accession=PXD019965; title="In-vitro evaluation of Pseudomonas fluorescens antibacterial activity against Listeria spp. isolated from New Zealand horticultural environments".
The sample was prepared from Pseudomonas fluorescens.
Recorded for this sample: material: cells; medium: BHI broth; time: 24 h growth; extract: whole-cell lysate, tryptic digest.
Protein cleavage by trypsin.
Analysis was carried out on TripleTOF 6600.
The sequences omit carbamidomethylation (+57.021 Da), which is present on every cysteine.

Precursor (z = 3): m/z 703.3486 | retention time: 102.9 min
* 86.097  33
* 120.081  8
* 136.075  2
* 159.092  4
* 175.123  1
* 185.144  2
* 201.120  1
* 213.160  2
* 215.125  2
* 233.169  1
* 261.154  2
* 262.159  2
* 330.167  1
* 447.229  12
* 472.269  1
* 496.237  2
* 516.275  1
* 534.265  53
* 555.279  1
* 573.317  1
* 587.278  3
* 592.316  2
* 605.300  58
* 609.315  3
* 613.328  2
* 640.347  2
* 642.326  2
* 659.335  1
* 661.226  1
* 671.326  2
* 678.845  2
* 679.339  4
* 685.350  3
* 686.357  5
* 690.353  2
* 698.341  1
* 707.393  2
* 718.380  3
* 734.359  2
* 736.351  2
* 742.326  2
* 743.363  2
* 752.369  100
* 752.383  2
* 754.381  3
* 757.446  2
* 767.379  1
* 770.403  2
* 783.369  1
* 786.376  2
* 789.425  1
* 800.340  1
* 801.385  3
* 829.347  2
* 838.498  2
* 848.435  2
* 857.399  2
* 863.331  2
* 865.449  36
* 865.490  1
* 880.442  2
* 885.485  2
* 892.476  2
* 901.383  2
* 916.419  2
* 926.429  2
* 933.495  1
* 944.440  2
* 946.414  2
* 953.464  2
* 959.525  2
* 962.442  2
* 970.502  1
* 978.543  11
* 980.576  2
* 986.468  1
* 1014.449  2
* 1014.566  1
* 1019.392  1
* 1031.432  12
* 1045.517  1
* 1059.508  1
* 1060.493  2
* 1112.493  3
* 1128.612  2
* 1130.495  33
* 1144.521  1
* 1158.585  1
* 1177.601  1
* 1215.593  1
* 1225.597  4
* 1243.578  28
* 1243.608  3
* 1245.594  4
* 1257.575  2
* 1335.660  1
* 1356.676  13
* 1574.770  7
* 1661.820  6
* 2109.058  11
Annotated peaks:
- y4, 447.229
- y5, 534.265
- y6, 605.300
- y7, 752.369
- y8, 865.449
- y9, 978.543
- y17^2, 962.442
- b5, 587.278
- b6, 686.357
- b7, 801.385
- b8, 916.419
- b9, 1031.432
- b10, 1130.495
- b11, 1243.578
- b12, 1356.676
- b14, 1574.770
- b15, 1661.820
- y7-H2O, 734.359
- y8-NH3, 848.435
- y17-H2O^2, 953.464
- b7-H2O, 783.369
- b10-H2O, 1112.493
- b11-H2O, 1225.597
- a11, 1215.593
- int. VL, 213.160
- immonium L/I, 86.097
- immonium F, 120.081
- immonium W, 159.092
Possible identities:
1. LAWSEVDDDVLLFASGQSR: 99%
Chemical formula: C93H142N24O32
Precursor mass error: +0.8 ppm
Share of listed intensity explained: 77%
Bonds covered: 12 of 18
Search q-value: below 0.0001